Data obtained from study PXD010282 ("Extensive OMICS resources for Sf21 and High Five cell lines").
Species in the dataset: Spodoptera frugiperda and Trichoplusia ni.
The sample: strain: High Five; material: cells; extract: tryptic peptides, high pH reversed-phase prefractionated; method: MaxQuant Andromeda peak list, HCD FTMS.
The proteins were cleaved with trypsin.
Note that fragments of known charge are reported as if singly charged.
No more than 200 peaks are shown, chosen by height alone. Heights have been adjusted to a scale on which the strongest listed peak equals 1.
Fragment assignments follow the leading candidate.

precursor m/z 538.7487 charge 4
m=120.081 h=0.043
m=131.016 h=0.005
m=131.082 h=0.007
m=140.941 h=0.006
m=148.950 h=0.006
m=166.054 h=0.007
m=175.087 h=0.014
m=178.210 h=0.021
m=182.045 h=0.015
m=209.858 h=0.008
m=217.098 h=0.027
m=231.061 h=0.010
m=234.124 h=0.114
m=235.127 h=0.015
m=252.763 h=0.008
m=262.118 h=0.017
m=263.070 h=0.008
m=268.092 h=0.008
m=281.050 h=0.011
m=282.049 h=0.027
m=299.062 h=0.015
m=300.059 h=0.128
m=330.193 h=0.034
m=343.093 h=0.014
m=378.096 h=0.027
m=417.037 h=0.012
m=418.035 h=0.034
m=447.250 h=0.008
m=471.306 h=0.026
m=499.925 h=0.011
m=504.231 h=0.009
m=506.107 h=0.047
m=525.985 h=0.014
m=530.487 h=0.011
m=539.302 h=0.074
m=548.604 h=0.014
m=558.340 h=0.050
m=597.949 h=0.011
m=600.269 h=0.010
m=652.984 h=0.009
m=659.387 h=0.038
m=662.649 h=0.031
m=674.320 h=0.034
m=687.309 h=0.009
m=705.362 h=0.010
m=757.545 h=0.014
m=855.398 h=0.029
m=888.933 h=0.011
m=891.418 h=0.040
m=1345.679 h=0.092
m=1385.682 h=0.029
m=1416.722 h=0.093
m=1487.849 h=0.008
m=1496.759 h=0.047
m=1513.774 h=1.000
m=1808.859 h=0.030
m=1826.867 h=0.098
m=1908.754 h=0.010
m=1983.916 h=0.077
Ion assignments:
  1513.774 y15
  234.124 a2
  1826.867 y18-64
  1416.722 y14
  1345.679 y13
  558.340 y5
  1496.759 y15-17
  120.081 Imm-F
  659.387 y6
  330.193 y6^2+
  378.096 internal-DDM[Oxidation]
  471.306 y4
  262.118 b2
  235.127 a2 isotope
  231.061 internal-DD
  263.070 internal-DM[Oxidation]
Candidates, best first: {"NFDDM[Oxidation]PASRPGSSDTSARPK": "high"}
Modified residues: oxidation on M5
Molecular formula: C87H138N28O34S
Calculated mass: 2150.9651 Da
Intensity explained: 65%
Backbone bonds with an ion: 7 of 19
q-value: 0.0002
Protein's organism: Trichoplusia ni
Neutral mass: 2150.966 Da
Residues the ladder does not order: N1-F2, D3-M5, S8-D14, A17-K20